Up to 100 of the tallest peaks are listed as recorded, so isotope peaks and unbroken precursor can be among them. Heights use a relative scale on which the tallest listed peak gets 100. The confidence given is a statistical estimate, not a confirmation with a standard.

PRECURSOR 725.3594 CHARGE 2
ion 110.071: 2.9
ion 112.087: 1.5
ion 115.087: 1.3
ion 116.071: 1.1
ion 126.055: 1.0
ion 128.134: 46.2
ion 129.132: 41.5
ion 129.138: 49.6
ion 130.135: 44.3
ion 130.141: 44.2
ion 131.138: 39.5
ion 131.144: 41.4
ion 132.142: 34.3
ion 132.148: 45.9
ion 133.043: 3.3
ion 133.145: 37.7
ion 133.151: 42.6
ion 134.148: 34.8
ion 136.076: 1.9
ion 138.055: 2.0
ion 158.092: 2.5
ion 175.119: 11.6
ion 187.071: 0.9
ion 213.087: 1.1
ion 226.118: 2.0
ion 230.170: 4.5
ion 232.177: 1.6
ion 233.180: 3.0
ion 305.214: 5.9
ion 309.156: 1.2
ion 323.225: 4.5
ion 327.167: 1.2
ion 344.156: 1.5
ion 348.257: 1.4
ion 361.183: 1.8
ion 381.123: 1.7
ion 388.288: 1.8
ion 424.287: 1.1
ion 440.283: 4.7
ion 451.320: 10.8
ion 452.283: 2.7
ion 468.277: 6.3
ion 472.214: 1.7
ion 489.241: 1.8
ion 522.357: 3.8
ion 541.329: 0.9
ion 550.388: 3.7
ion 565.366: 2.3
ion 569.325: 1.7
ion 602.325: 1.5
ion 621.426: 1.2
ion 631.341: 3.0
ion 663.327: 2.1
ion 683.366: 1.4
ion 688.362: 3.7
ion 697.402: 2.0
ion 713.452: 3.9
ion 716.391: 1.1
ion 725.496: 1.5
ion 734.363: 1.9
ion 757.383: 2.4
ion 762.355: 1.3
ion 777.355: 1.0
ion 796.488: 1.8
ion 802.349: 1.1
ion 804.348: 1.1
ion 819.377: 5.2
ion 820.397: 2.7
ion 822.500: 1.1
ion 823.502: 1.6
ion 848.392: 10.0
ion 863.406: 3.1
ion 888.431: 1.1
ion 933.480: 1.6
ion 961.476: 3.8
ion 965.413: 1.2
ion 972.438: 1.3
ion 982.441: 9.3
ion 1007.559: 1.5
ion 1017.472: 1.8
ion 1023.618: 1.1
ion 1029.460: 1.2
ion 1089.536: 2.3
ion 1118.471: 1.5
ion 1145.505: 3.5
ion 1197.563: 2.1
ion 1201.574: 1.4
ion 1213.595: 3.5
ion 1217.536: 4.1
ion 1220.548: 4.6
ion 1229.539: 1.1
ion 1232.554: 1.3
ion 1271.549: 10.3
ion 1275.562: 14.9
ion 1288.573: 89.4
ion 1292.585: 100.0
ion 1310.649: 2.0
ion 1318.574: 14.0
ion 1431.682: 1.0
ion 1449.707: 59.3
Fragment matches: 175.119 [y1] | 361.183 [y3] | 489.241 [y4] | 602.325 [y5] | 762.355 [y6] | 819.377 [y7] | 982.441 [y8] | 468.277 [b1] | 631.341 [b2] | 688.362 [b3] | 848.392 [b4] | 961.476 [b5] | 1089.536 [b6] | 158.092 [y1-NH3] | 344.156 [y3-NH3] | 472.214 [y4-NH3] | 802.349 [y7-NH3] | 965.413 [y8-NH3] | 440.283 [a1] | 820.397 [a4] | 933.480 [a5] | 1449.707 [precursor] | 112.087 [R-NH3 immonium] | 133.043 [C(cam) immonium] | 136.076 [Y immonium] | 305.214 [whole tag] | 128.134 [tag reporter] | 129.132 [tag reporter] | 129.138 [tag reporter] | 130.135 [tag reporter] | 130.141 [tag reporter] | 131.138 [tag reporter] | 131.144 [tag reporter] | 132.142 [tag reporter] | 132.148 [tag reporter] | 133.145 [tag reporter] | 133.151 [tag reporter] | 134.148 [tag reporter]
Candidate: (+304.21)-YYGC(+57.02)IQGER (prob. 99%)
PTMs: a TMTpro tag on the N-terminus and carbamidomethylation on C4
Formula: C57[13C]7H97N15[15N]2O19S
Calculated monoisotopic mass: 1448.7043 Da
Error: -0.0 ppm
Intensity explained: 65%
Bond coverage: 7 of 8
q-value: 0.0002
Protein: RCG34143 (Krt222, A6HIX3)
Measured neutral mass: 1448.704 Da
Order not fixed by the main ion series: G7-E8

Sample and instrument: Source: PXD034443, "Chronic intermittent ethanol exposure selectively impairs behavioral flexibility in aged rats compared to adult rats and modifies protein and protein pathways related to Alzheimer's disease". Sample species: Rattus norvegicus. Recorded for this sample: material: hippocampus; time: aged (70 weeks old at start); tmt mix: ethanol gavage and water gavage rats; fraction: 23. Protease for the digest: trypsin. The mass spectrometer used for acquisition was Q Exactive HF.